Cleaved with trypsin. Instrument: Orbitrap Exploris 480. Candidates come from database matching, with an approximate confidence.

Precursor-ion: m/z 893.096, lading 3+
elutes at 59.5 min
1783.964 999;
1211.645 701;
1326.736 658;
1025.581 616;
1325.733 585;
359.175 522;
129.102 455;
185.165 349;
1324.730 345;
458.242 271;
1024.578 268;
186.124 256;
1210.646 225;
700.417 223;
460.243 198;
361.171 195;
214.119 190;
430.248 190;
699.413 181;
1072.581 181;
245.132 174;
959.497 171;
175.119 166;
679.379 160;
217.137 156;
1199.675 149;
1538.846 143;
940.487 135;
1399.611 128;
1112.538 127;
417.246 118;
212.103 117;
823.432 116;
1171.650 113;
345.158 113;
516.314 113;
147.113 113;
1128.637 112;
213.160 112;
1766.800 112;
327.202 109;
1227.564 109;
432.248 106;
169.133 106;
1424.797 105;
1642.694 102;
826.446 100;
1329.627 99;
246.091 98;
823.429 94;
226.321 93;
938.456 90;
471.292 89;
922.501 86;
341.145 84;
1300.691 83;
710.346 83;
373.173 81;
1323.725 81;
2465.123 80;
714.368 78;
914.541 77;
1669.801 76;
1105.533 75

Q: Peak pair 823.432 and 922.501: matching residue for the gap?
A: The spacing of 99.069 matches valine (V), whose residue mass is 99.068.

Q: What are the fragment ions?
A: 175.119: y1+ +R; 417.246: y3+ +IE; 516.314: y4+ +V; 679.379: y5+ +Y; 826.446: y6+ +F; 940.487: y7+ +N; 1112.538: y9+ +GD; 1227.564: y10+ +D; 1399.611: y12+ +GD; 1642.694: y14+ +DQ; 2465.123: y21+; 213.160: b2+ +IV; 823.432: b7+; 922.501: b8+ +V; 185.165: a2+

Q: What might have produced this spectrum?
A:
- IVKTDEHVIDQGDDGDNFYVIER | 99%
Looks chimeric with: ISGDLEVLAEKC(cam)PNLK, charge 2, m/z 893.47; its peaks: 147.113: y1+; 373.173: b4+; 471.292: y4+; 714.368: b7+; 959.497: y8+; 1072.581: y9+; 1171.650: y10+; 1300.691: y11+